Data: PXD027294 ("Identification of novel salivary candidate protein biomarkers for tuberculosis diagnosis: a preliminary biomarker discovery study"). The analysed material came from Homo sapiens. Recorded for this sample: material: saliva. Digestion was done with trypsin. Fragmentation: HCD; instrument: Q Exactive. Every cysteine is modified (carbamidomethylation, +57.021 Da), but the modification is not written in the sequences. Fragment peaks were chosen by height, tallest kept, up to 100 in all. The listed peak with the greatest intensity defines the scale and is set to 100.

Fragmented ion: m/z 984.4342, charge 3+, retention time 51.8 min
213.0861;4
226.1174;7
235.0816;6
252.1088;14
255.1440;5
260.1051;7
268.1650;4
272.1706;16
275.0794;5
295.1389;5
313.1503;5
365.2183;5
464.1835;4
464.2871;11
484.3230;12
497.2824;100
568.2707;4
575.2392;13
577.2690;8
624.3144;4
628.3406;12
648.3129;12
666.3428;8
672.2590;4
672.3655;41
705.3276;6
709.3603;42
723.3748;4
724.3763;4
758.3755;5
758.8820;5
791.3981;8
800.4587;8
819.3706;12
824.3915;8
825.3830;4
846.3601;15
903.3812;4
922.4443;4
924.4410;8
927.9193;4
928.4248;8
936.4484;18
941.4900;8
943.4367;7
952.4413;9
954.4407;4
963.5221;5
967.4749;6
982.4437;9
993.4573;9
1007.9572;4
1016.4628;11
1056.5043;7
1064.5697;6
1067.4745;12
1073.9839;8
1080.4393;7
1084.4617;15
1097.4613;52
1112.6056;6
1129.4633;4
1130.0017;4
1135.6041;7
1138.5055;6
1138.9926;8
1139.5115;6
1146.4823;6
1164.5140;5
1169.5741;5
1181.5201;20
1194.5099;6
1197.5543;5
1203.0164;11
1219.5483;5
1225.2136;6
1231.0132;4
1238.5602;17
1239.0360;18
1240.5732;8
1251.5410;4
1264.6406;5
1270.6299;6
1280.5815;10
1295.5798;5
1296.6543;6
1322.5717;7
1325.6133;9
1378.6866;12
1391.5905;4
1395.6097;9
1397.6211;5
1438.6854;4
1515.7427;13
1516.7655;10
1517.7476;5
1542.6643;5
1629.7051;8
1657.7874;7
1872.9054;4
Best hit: NHPDLAGNYDPGASFDVNDQDPDPQPR 99%
PTMs: none
Elemental formula: C125H179N37O47
Monoisotopic mass: 2950.2754 Da
Intensity explained: 45%
Bond coverage: 21 of 26
From protein: Furin (FURIN, P09958)
Location: 159-185
Assigned peaks:
- int. PD, 213.0861
- int. PQ, 226.1174
- b2-NH3, 235.0816
- b2, 252.1088
- y2-NH3, 255.1440
- y2, 272.1706
- int. PGAS, 313.1503
- b4, 464.1835
- y4, 497.2824
- int. PDLAGN, 568.2707
- b5, 577.2690
- b6, 648.3129
- b7, 705.3276
- y6, 709.3603
- b8, 819.3706
- y7, 824.3915
- y17^2, 927.9193
- y17^2 M+1, 928.4248
- y8, 952.4413
- a9, 954.4407
- b9, 982.4437
- y9, 1067.4745
- b10-NH3, 1080.4393
- b10, 1097.4613
- y10, 1181.5201
- b11, 1194.5099
- b12, 1251.5410
- y11, 1280.5815
- b13, 1322.5717
- b14-H2O, 1391.5905
- y12, 1395.6097
- y13, 1542.6643
- y14, 1629.7051